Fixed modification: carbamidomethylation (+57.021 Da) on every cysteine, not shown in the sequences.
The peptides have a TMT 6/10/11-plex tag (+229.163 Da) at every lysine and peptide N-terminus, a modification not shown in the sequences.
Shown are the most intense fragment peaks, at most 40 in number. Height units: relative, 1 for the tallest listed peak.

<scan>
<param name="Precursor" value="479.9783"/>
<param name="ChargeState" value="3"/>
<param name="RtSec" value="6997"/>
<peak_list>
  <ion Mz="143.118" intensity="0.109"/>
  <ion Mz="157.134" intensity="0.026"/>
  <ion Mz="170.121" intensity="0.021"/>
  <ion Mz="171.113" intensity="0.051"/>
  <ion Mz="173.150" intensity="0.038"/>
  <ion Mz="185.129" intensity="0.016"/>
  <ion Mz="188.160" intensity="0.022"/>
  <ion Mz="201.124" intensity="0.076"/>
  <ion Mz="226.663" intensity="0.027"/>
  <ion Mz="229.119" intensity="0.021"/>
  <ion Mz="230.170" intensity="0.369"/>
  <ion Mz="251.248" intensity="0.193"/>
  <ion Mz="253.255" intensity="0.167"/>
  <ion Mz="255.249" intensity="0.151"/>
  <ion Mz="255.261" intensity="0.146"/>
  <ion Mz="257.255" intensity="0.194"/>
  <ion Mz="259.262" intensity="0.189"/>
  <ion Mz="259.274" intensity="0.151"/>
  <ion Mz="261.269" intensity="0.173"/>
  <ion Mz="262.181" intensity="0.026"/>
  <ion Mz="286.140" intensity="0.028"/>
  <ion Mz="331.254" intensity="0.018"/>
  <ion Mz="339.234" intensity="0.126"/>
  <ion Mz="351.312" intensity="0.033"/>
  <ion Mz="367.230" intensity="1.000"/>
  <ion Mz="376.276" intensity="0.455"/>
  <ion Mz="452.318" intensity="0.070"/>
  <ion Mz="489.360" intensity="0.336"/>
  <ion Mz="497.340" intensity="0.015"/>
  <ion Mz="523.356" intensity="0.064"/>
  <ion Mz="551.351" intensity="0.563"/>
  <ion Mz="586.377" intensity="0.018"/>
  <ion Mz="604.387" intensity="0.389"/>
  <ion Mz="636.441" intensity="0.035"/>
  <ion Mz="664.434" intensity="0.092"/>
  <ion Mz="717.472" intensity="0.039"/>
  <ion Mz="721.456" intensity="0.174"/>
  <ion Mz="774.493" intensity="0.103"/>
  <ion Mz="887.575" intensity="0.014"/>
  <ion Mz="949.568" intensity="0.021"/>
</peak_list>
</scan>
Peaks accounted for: b1 367.23 | b3 551.35 | y1 376.28 | y3 604.39 | cleaved tag 230.17 | y2 489.36 | b5 721.46 | a1 339.23 | internal-LG-CO 143.12 | y5 774.49 | b4 664.43 | internal-LD-CO 201.12 | a2 452.32 | a3 523.36 | internal-LG 171.11 | y4 717.47 | a4 636.44 | internal-GLD 286.14 | internal-LA-CO 157.13 | internal-LD 229.12 | b7 949.57 | y3-H2O 586.38 | internal-LA 185.13 | y6 887.58
Peptide matches:
1. HLALGLDLK 0.99
Observed mass: 1436.913 Da

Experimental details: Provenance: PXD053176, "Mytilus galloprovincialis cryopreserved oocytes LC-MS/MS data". The sample under study is from Mytilus galloprovincialis. Proteolytic enzyme: trypsin. Instrument of acquisition: LTQ Orbitrap Elite.